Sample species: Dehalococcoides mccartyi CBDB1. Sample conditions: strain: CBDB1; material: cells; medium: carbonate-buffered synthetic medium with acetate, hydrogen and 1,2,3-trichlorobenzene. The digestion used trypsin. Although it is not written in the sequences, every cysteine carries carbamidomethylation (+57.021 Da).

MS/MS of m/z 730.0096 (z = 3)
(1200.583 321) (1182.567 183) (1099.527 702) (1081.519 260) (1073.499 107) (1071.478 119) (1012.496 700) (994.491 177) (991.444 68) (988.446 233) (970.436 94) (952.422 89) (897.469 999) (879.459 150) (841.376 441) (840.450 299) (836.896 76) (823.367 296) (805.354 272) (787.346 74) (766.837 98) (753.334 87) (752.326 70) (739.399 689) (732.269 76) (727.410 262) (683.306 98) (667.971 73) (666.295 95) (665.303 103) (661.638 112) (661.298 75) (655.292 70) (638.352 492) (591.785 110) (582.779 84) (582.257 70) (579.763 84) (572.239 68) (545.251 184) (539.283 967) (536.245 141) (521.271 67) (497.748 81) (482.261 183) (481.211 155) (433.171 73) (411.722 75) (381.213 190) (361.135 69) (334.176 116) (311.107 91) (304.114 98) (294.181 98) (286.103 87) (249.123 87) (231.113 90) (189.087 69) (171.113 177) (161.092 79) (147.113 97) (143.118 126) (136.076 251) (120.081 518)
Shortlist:
1) VAYM(ox)TTSAFTSDGTTVGTSFK: 0.99
Modifications: oxidation on M4
Monoisotopic mass: 2187.0042 Da
Explained intensity: 82%
Backbone bonds with an ion: 18 of 20
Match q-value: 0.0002
Taxon: Dehalococcoides mccartyi
Residues the ladder does not order: V1-A2, S7-A8
What each peak is:
imm F 120.081
imm Y 136.076
a2 143.118
y1 147.113
TS-CO internal 161.092
b2 171.113
TS internal 189.087
FT-H2O internal 231.113
FT internal 249.123
TSD-H2O internal 286.103
y2 294.181
TSD internal 304.114
YM(ox) internal 311.107
b3 334.176
TSDG internal 361.135
y3 381.213
y8-H2O²⁺ 411.722
b4 481.211
y4 482.261
y10-H2O²⁺ 497.748
y5-H2O 521.271
y5 539.283
b5 582.257
y12-H2O²⁺ 591.785
y6 638.352
b6-H2O 665.303
b6 683.306
y7 739.399
b7-H2O 752.326
b8-H2O 823.367
y8 840.450
b8 841.376
y9-H2O 879.459
y9 897.469
b9-H2O 970.436
b9 988.446
y10-H2O 994.491
y10 1012.496
b10-H2O 1071.478
y11-H2O 1081.519
y11 1099.527
y12-H2O 1182.567
y12 1200.583